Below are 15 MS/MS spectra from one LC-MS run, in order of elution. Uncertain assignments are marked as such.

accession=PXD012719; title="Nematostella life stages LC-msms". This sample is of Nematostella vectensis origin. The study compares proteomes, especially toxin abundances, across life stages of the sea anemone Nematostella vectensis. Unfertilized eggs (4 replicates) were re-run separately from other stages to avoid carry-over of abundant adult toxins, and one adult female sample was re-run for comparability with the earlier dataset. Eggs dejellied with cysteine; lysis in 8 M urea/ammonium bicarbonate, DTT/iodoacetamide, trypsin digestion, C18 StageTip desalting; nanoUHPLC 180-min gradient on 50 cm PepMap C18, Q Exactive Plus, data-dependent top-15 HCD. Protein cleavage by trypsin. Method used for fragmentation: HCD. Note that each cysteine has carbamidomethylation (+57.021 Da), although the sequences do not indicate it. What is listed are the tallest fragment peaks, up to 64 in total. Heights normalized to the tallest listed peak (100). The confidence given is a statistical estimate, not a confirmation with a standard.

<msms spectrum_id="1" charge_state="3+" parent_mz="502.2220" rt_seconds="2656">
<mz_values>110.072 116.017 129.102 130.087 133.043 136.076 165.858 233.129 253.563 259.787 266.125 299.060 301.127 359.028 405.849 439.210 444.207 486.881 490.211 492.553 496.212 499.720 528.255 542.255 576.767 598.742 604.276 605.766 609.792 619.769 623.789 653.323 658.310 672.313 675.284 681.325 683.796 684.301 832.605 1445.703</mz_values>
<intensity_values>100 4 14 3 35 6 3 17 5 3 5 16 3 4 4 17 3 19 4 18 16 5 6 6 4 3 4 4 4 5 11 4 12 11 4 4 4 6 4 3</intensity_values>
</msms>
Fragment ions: -
Interpretation: unidentified

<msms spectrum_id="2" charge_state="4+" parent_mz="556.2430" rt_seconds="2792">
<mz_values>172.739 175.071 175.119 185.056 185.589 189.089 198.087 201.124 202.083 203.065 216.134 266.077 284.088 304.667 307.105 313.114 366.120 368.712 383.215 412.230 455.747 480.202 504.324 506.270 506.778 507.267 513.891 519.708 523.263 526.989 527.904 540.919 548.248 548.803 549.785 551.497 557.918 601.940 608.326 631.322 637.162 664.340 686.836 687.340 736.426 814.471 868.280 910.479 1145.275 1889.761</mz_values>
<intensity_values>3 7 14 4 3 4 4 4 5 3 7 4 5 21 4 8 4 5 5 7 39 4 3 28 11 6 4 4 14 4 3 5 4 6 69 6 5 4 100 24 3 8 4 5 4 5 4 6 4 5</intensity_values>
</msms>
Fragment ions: -
Interpretation: not identified

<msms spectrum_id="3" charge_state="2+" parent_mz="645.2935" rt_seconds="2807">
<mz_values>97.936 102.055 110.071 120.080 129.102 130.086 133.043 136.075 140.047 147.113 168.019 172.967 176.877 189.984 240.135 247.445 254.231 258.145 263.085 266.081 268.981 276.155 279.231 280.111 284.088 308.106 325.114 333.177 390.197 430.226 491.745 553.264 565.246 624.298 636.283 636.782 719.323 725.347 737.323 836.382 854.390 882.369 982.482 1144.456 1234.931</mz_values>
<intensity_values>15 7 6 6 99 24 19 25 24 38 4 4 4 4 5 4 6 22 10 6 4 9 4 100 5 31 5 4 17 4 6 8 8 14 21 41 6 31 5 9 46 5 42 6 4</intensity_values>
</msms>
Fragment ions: 147.113 = y1 | 276.155 = y2 | 390.197 = y3 | 553.264 = y4 | 624.298 = y5 | 725.347 = y6 | 854.390 = y7 | 982.482 = y8 | 491.745 = y8^2 | 308.106 = b2 | 565.246 = b4 | 737.323 = b6 | 129.102 = y1-H2O | 130.086 = y1-NH3 | 258.145 = y2-H2O | 836.382 = y7-H2O | 719.323 = b6-H2O | 133.043 = a1 | 280.111 = a2 | 636.283 = precursor-H2O^2 | 636.782 = precursor-NH3^2 | 430.226 = int KETA | 102.055 = imm E | 120.080 = imm F | 136.075 = imm Y
Interpretation: CFKETAYNEK (confidence 0.99)
Elemental formula: C56H84N14O19S
Cleavages seen: 8 of 9

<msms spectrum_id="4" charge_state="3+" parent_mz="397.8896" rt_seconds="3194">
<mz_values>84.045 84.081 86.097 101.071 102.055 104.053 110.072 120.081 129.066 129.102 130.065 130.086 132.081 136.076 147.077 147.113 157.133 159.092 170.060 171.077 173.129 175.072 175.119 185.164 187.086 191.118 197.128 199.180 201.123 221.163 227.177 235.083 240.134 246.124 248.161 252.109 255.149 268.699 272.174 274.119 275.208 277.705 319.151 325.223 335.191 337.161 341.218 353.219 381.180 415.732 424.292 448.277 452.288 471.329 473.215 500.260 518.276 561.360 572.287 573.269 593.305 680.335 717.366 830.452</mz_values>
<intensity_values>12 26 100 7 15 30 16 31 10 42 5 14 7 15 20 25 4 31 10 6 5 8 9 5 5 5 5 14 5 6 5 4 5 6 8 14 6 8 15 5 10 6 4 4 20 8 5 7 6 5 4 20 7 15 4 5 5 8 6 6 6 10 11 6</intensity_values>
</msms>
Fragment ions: 147.113 = y1 | 275.208 = y2 | 471.329 = y4 | 129.102 = y1-H2O | 130.086 = y1-NH3 | 473.215 = b4-H2O | 572.287 = b5-H2O | 573.269 = b5-NH3 | 101.071 = a1 | 84.045 = imm Q-NH3 | 84.081 = imm K-NH3 | 104.053 = imm M | 120.081 = imm F
Interpretation: QTFNVMPVKK (confidence 0.75)

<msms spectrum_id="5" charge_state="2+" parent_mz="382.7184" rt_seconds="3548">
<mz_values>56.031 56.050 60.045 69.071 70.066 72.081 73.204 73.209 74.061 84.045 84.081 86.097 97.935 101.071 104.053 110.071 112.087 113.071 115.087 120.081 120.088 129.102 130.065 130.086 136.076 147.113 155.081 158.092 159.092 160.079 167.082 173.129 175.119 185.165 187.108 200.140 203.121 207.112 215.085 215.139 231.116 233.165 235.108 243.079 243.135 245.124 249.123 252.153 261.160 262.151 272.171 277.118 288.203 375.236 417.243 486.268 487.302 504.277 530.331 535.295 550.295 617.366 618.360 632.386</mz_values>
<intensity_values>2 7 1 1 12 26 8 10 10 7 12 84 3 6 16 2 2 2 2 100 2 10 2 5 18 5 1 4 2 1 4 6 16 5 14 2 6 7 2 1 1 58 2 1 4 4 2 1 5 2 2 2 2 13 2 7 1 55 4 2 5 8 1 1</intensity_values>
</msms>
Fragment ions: -
Interpretation: not identified

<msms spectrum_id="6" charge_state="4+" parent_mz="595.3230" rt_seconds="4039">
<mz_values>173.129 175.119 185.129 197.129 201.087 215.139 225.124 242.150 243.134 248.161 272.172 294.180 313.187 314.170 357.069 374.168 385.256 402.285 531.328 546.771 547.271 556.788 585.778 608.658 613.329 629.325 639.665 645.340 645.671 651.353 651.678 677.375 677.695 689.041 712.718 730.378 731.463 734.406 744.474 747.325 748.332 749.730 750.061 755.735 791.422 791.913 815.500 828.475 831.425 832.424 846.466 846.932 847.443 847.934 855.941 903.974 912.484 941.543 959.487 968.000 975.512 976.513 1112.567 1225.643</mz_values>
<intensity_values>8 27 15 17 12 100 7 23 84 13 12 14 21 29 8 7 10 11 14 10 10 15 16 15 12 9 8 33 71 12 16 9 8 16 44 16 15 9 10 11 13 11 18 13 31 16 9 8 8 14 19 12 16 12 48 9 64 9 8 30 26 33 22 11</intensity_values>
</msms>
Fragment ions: -
Interpretation: none found

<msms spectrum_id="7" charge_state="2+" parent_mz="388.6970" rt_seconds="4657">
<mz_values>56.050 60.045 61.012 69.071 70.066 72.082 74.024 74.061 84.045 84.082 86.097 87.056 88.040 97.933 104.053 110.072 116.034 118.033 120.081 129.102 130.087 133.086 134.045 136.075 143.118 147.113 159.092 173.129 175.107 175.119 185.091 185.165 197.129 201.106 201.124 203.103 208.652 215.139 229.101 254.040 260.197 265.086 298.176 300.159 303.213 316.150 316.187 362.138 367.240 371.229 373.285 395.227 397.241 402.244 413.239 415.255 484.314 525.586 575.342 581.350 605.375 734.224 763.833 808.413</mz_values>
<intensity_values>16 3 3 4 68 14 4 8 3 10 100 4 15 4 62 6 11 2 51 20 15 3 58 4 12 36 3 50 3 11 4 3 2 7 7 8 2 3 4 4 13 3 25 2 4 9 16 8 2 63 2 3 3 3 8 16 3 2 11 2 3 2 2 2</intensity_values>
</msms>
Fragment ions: 134.045 = y1 | 265.086 = y2 | 362.138 = y3 | 203.103 = b2 | 316.187 = b3 | 415.255 = b4 | 116.034 = y1-H2O | 185.091 = b2-H2O | 298.176 = b3-H2O | 397.241 = b4-H2O | 74.061 = a1 | 175.107 = a2 | 197.129 = int VP | 201.106 = int PM-CO | 215.139 = int TI | 229.101 = int PM | 70.066 = imm P | 72.082 = imm V | 86.097 = imm L/I | 88.040 = imm D | 104.053 = imm M
Interpretation: TTIVPMD (confidence 0.60)

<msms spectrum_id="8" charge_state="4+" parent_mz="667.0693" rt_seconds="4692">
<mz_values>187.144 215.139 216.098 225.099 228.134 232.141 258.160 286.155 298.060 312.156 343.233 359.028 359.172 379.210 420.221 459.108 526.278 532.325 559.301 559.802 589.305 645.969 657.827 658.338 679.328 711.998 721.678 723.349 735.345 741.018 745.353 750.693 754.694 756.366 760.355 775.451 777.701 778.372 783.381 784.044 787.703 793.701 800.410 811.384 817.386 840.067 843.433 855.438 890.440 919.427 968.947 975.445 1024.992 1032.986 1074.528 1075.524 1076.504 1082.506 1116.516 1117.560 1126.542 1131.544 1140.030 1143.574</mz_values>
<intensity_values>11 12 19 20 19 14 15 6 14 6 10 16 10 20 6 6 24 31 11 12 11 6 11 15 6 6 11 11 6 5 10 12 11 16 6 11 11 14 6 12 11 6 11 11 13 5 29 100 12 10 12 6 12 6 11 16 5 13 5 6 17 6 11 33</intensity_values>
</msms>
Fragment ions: -
Interpretation: no confident match

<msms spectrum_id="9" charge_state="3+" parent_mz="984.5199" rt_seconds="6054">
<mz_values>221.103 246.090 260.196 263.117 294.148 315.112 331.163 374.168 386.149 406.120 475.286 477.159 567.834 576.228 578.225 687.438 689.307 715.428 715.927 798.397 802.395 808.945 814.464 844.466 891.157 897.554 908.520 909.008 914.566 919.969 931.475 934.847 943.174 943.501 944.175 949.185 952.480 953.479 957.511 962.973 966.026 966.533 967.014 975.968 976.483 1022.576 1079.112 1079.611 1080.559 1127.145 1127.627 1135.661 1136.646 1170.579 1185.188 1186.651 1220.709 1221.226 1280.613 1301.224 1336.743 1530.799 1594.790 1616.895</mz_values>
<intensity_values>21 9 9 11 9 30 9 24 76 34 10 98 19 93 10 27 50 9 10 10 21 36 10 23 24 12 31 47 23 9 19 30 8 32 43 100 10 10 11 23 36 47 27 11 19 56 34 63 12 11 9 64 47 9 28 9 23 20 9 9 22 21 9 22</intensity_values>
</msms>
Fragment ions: -
Interpretation: no confident match

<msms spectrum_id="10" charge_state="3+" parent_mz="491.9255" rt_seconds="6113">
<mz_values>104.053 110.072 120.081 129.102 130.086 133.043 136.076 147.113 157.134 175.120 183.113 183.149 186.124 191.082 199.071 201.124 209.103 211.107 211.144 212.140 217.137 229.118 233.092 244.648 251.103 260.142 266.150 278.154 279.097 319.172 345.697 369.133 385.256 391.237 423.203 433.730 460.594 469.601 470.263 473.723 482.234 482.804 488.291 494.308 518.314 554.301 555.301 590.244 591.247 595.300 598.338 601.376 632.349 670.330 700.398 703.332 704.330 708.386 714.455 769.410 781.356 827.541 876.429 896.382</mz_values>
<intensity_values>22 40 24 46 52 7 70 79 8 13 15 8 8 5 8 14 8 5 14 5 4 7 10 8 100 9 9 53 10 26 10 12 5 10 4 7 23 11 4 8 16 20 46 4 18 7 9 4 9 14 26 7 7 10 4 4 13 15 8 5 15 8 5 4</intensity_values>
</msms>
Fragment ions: 147.113 = y1 | 278.154 = y2 | 391.237 = y3 | 488.291 = y4 | 244.648 = y4^2 | 601.376 = y5 | 714.455 = y6 | 827.541 = y7 | 482.804 = y8^2 | 598.338 = y10^2 | 279.097 = b2 | 129.102 = y1-H2O | 130.086 = y1-NH3 | 260.142 = y2-H2O | 251.103 = a2 | 183.149 = int IP-CO | 209.103 = int AH | 211.144 = int IP | 369.133 = int CAH | 104.053 = imm M | 110.072 = imm H | 133.043 = imm C(cam) | 136.076 = imm Y
Interpretation: DYCAHLLIPLMK (confidence 0.99)
Elemental formula: C67H108N16O17S2
Cleavages seen: 9 of 11

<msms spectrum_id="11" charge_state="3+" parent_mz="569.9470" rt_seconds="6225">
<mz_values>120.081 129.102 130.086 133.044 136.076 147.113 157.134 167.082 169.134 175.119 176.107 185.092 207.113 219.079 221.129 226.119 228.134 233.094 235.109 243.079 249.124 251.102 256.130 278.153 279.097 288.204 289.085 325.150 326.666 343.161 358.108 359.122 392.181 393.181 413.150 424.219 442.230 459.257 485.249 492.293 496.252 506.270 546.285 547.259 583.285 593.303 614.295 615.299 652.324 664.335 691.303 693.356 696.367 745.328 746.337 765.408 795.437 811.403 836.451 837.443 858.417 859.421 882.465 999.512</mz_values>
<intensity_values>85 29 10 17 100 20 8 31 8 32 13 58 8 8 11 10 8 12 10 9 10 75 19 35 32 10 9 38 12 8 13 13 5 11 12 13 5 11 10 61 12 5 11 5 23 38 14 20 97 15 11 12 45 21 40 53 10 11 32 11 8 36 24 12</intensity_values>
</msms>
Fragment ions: 175.119 = y1 | 288.204 = y2 | 492.293 = y4 | 652.324 = y5 | 326.666 = y5^2 | 765.408 = y6 | 836.451 = y7 | 999.512 = y8 | 249.124 = b2 | 691.303 = b7-H2O | 221.129 = a2 | 278.153 = a3 | 120.081 = imm F | 133.044 = imm C(cam) | 136.076 = imm Y
Interpretation: FTGNSTTYALCGFLR (confidence 0.90)
Elemental formula: C76H114N20O23S
Cleavages seen: 8 of 14

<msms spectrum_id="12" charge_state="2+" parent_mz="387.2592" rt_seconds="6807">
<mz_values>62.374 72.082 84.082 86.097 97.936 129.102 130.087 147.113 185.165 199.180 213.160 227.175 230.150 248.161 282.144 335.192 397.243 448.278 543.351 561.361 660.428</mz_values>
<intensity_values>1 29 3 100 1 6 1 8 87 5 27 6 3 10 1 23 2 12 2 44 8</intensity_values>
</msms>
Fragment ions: 147.113 = y1 | 248.161 = y2 | 335.192 = y3 | 448.278 = y4 | 561.361 = y5 | 660.428 = y6 | 213.160 = b2 | 129.102 = y1-H2O | 130.087 = y1-NH3 | 230.150 = y2-H2O | 543.351 = y5-H2O | 185.165 = a2 | 199.180 = int LL-CO | 227.175 = int LL | 72.082 = imm V | 84.082 = imm K-NH3 | 86.097 = imm L/I
Interpretation: LVLLSTK (confidence 0.99)
Elemental formula: C36H68N8O10
Cleavages seen: 6 of 6

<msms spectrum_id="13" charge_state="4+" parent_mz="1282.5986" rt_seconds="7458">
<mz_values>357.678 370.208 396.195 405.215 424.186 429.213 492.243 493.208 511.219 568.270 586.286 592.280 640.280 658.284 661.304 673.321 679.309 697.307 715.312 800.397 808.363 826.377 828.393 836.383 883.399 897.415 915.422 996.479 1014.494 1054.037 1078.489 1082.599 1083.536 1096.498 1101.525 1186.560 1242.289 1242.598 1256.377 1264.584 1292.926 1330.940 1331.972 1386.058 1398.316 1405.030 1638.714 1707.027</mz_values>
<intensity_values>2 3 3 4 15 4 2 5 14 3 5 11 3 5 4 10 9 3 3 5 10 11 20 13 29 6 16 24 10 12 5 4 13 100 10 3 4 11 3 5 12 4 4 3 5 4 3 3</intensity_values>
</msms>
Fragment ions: -
Interpretation: not identified

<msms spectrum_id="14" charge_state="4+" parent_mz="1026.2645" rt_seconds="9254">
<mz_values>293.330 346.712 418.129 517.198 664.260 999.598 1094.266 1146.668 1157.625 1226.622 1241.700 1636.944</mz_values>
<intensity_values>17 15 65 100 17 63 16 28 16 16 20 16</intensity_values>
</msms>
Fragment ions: 999.598 = y9 | 1146.668 = y10 | 418.129 = b3 | 517.198 = b4 | 664.260 = b5
Interpretation: [Acetyl]-MDEVFCAGPISPCIVVHGGASSLSESIIFPMLINGVKK (confidence 0.60)

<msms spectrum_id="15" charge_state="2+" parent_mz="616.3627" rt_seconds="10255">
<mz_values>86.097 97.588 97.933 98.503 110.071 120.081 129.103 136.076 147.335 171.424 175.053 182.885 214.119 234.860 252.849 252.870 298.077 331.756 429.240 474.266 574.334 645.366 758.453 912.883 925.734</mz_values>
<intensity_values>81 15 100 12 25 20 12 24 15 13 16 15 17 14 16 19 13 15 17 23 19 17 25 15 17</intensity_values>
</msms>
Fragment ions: -
Interpretation: not identified